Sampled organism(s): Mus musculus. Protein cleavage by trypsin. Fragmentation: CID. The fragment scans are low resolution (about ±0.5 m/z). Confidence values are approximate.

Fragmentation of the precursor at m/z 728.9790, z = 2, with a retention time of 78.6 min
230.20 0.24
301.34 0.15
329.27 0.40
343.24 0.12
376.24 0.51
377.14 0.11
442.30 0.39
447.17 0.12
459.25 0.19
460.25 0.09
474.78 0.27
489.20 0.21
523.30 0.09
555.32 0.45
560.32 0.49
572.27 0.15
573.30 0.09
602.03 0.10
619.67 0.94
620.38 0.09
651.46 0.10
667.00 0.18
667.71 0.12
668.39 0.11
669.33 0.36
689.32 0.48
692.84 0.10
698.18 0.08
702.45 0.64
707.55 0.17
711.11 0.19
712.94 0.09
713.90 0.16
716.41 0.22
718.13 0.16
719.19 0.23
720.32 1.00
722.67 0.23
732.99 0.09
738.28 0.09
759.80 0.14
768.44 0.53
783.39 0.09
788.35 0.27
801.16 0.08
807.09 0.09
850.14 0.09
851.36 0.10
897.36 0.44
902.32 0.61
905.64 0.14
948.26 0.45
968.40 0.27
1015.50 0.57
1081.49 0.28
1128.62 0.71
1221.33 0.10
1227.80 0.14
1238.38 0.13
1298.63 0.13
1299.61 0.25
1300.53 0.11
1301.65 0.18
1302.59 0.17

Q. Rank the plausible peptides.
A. {"[+229.1629]-VILNVEALK[+229.1629]": "firm"}

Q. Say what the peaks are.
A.
mz,ion
329.27,b1
376.24,y1
377.14,y1 isotope
442.30,b2
489.20,y2
555.32,b3
560.32,y3
669.33,b4
689.32,y4
720.32,parent-H2O++
768.44,b5
788.35,y5
897.36,b6
902.32,y6
968.40,b7
1015.50,y7
1081.49,b8
1128.62,y8

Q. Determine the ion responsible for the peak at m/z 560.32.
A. It is y3 at m/z 560.32: the last 3 residues (ALK), charge 1+.

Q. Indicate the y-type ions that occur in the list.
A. y1, y2, y3, y4, y5, y6, y7 and y8.

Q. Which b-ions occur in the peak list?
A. b1, b2, b3, b4, b5, b6, b7 and b8.

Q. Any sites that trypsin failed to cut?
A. Zero missed sites.